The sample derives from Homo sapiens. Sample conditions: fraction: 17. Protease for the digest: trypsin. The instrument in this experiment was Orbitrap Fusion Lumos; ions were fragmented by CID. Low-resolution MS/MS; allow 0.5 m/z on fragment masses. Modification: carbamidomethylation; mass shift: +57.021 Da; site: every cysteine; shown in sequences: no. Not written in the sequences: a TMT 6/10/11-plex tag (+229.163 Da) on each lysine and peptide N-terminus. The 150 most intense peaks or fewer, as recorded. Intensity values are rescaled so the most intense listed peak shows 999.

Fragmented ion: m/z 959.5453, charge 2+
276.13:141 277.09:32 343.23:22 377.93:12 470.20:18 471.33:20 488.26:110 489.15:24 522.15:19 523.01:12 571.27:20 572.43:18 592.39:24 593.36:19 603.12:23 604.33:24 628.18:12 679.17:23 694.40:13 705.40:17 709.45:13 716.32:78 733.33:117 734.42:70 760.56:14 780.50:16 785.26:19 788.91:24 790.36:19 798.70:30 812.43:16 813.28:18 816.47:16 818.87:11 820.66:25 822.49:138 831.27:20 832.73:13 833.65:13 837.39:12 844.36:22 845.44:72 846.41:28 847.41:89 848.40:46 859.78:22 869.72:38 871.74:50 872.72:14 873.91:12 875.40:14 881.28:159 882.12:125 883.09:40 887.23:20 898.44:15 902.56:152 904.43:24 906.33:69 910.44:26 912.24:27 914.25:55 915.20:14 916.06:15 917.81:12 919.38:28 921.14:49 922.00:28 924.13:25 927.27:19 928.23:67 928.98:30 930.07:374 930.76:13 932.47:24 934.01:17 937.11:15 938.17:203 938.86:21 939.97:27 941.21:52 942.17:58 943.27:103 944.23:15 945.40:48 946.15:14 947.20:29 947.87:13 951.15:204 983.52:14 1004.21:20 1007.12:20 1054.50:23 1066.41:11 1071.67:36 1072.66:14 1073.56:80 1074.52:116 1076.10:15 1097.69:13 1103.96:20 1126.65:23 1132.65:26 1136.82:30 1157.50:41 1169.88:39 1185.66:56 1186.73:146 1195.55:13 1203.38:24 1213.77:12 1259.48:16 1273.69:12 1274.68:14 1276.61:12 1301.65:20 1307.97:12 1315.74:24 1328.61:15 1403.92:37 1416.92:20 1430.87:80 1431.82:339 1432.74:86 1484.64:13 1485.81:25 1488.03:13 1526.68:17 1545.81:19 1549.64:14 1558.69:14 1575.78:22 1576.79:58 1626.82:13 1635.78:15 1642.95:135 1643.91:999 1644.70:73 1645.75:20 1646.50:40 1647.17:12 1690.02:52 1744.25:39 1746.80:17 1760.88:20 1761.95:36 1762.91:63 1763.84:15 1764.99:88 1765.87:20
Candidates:
1) LCTENLLKPDTR (very strong)
Chemical formula: C77[13C]8H146N20[15N]2O25S; Mass error: +0.1 ppm; Bond coverage: 7 of 11; Protein: Integrin beta-4 (ITGB4, P16144); Protein positions: 827-838; Observed mass: 1917.076 Da
Explained peaks: y2 = 276.13 | b1 = 343.23 | y4 = 488.26 | y4 M+1 = 489.15 | b3 = 604.33 | b4 = 733.33 | b4 M+1 = 734.42 | y5 = 845.44 | y5 M+1 = 846.41 | b5 = 847.41 | b5 M+1 = 848.40 | a6 = 932.47 | y7 = 1071.67 | y7 M+1 = 1072.66 | b7 = 1073.56 | y8 = 1185.66 | b8 = 1430.87 | y11 = 1575.78 | b10 = 1642.95